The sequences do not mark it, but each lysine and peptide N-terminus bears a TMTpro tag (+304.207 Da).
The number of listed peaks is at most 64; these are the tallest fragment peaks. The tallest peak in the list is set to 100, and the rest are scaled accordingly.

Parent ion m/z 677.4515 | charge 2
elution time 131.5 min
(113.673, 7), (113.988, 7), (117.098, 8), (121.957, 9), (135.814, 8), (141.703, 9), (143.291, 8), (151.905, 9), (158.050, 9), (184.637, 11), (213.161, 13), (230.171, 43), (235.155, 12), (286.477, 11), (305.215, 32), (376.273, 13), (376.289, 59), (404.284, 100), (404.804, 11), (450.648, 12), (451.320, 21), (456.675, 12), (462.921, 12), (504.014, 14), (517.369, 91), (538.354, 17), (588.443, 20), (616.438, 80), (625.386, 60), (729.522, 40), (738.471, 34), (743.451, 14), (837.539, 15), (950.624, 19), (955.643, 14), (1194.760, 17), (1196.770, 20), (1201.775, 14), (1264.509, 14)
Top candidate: VLVISSK
ID confidence: confident, 99%
Mods: only the fixed ones
Chemical formula: C50[13C]14H114N10[15N]4O16
Calculated monoisotopic mass: 1352.8888 Da
Explained intensity: 65%
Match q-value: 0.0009
Order not fixed by the main ion series: none
Peaks accounted for: 213.161 = int(LV) | 305.215 = tag ion | 376.289 = a1 | 404.284 = b1 | 451.320 = y1 | 517.369 = b2 | 538.354 = y2 | 588.443 = a3 | 616.438 = b3 | 625.386 = y3 | 729.522 = b4 | 738.471 = y4 | 837.539 = y5 | 950.624 = y6

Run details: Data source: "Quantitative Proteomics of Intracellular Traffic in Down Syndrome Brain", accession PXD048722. Organism(s): Mus musculus. The sample: strain: Ts65Dn x B6C3F1 offspring; material: cerebral cortex synaptic fraction; extract: Triton-insoluble synaptic fraction. The protease here was trypsin. Analysis was carried out on Orbitrap Fusion.